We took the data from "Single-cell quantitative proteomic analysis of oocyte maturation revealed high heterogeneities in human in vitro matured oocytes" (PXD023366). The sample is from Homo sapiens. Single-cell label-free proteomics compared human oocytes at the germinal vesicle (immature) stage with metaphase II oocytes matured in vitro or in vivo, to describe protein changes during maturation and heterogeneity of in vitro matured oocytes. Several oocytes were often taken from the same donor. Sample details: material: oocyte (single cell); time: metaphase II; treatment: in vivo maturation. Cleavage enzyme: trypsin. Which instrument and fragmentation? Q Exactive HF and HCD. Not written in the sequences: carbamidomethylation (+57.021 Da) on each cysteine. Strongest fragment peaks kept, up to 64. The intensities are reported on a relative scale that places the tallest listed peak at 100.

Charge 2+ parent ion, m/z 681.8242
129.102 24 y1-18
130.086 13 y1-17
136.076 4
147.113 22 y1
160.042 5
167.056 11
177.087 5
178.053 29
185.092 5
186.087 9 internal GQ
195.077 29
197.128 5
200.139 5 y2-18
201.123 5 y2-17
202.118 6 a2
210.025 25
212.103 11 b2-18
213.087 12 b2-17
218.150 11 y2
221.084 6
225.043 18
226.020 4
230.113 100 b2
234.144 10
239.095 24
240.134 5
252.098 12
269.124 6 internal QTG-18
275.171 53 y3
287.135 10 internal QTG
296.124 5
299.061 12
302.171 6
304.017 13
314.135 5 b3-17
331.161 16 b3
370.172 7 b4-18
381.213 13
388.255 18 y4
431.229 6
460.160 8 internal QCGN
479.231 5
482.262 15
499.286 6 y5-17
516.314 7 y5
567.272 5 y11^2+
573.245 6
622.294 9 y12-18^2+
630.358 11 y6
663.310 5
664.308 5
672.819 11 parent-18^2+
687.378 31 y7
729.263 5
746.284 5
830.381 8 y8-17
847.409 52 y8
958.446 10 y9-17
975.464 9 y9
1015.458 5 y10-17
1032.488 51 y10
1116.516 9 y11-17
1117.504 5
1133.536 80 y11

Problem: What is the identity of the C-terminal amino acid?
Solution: K, that is, lysine.

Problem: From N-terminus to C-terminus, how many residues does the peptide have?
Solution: Its length is 13 residues.

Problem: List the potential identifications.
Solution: TQTGQCGNQIGAK (prob. 0.99)

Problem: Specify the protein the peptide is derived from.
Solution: Tubulin beta 8B (TUBB8B, A6NNZ2), residues 7 to 19.